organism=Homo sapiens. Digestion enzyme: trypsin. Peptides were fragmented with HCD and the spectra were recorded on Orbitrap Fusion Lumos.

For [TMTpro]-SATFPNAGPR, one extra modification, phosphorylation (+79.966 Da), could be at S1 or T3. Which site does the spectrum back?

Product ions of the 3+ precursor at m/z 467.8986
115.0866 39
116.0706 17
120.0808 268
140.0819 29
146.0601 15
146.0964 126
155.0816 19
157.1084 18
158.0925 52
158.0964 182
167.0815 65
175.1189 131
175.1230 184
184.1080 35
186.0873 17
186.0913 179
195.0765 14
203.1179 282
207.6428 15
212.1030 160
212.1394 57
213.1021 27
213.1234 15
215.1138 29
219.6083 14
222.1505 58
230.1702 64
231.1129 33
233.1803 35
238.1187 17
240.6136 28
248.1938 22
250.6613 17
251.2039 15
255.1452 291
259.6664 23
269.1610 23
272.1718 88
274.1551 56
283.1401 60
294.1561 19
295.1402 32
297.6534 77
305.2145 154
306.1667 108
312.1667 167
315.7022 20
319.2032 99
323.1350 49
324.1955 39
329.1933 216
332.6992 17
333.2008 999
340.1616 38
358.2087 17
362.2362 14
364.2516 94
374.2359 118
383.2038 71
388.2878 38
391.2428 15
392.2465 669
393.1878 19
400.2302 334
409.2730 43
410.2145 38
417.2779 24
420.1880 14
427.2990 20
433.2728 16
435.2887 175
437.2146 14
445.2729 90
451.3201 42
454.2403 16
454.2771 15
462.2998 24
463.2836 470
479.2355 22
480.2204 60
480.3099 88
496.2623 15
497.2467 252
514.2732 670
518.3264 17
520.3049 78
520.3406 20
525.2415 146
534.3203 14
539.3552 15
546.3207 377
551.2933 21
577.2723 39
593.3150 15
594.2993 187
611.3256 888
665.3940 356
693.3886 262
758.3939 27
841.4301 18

The site is T3, that is, [TMTpro]-SAT[Phospho]FPNAGPR. b1 at 392.2465 and b2 at 463.2836 can be matched with the modification on T3, but not with it on S1.

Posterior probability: 99%
Matched peaks: 120.08 is Imm-F; 155.08 is internal-GP; 157.11 is y1-H2O; 158.09 is y1-NH3; 175.12 is y1; 184.11 is internal-PN-CO; 186.09 is internal-NA; 212.10 is internal-PN; 255.15 is y2-NH3; 272.17 is y2; 283.14 is internal-PNA; 297.65 is y6-NH3^2+; 305.21 is whole tag; 306.17 is y6^2+; 312.17 is y3-NH3; 329.19 is y3; 340.16 is internal-PNAG; 364.25 is a1; 383.20 is y4-NH3; 392.25 is b1; 400.23 is y4; 435.29 is a2; 437.21 is internal-PNAGP; 445.27 is b2-H2O; 463.28 is b2; 497.25 is y5-NH3; 514.27 is y5; 546.32 is b3-H3PO4; 594.30 is y6-NH3; 611.33 is y6; 693.39 is b4-H3PO4; 758.39 is y7; 841.43 is y8-H3PO4